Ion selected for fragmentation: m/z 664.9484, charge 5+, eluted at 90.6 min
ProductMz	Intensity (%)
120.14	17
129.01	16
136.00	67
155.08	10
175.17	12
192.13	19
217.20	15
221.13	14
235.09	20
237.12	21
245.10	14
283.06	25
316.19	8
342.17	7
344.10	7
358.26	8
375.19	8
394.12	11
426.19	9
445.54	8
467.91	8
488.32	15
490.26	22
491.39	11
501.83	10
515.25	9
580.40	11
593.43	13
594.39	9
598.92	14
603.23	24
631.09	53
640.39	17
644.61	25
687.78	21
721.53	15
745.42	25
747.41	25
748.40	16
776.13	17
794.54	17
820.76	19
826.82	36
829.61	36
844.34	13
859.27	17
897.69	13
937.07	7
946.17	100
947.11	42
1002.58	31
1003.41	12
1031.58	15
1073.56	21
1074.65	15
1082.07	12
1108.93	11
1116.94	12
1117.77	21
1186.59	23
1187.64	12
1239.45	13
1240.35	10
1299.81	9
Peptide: YTFYDGPPFATGLPHYGHILAGTIKDIVTR, probability 0.99
Chemical formula: C157H230N38O42
Cleavages seen: 13 of 29
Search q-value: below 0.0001
Precursor neutral mass: 3319.706 Da
Stretches of unproven order: Y1-F9, G12-L13, H15-H18, G22-K25, V28-T29
Explained peaks: y(17)++ = 946.17, Y immonium = 136.00, y(17)+++ = 631.09, y(23)+++ or b(23)+++ = 826.82, y(9)+ = 1002.58, b(6)+ or y(14)++ = 747.41, y(5)+ = 603.23, y(11)+ = 1186.59, y(10)+ = 1073.56, a(2)+ = 237.12, y(19)+++ = 687.78, F immonium = 120.14, y(19)++ = 1031.58, y(20)+++ = 721.53, y(4)+ = 488.32, y(10)+ isotope = 1074.65, y(16)+++ = 598.92, y(23)++ or b(23)++ = 1239.45, y(16)++ = 897.69, b(7)+ or y(7)+ = 844.34, y(9)+ isotope = 1003.41, y(1)+ = 175.17, y(21)++ = 1116.94, y(11)+ isotope = 1187.64, y(20)++ = 1082.07, b(3)-H2O+ = 394.12, y(9)++ = 501.83, y(12)+ = 1299.81, y(3)+ = 375.19, y(17)-H2O++ = 937.07

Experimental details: Taxon: Xenopus laevis. Sample conditions: material: egg extract; extract: biotinylated H3.3 N-terminal tail peptide pull-down, streptavidin beads. The digest was prepared with trypsin. Mass spectrometer Orbitrap Fusion, fragmentation HCD. Expect fragment mass errors of up to 0.5 m/z.